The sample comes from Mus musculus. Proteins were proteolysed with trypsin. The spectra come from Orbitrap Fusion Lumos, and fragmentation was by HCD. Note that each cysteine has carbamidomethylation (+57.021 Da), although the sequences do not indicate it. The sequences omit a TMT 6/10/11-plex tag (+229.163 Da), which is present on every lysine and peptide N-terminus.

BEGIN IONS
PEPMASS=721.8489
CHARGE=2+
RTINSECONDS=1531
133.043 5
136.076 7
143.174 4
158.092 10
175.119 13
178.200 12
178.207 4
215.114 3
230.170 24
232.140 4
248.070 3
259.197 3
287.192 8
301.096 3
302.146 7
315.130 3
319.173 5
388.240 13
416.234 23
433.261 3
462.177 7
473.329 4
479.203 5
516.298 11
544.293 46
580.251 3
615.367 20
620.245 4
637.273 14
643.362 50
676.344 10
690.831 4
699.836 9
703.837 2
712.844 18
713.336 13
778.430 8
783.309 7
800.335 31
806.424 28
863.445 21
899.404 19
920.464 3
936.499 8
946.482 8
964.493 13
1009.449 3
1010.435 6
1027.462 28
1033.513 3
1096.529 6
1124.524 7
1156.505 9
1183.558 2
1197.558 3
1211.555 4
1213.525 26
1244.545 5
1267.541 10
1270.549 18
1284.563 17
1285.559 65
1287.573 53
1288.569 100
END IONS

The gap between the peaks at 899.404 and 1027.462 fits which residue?
The gap amounts to 128.058; the matching residue is glutamine (Q) at residue mass 128.059.

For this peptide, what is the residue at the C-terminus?
The residue is arginine (R).

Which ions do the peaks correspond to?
[(175.119, "y1"), (232.140, "y2"), (319.173, "y3"), (479.203, "y4"), (580.251, "y5"), (637.273, "y6"), (800.335, "y7"), (899.404, "y8"), (1027.462, "y9"), (1156.505, "y10"), (287.192, "b1"), (416.234, "b2"), (544.293, "b3"), (643.362, "b4"), (806.424, "b5"), (863.445, "b6"), (964.493, "b7"), (1124.524, "b8"), (1211.555, "b9"), (158.092, "y1-17"), (215.114, "y2-17"), (302.146, "y3-17"), (462.177, "y4-17"), (620.245, "y6-17"), (783.309, "y7-17"), (1009.449, "y9-18"), (1010.435, "y9-17"), (946.482, "b7-18"), (259.197, "a1"), (388.240, "a2"), (516.298, "a3"), (615.367, "a4"), (778.430, "a5"), (936.499, "a7"), (1096.529, "a8"), (1183.558, "a9"), (712.844, "p-18^2+"), (713.336, "p-17^2+"), (248.070, "internal-CS"), (133.043, "immonium C(cam)"), (136.076, "immonium Y"), (230.170, "tag ion")]

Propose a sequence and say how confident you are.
{"GEQVYGTCSGR": 0.99}

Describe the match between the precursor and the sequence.
The error is +0.7 ppm relative to the theoretical m/z of 721.8484.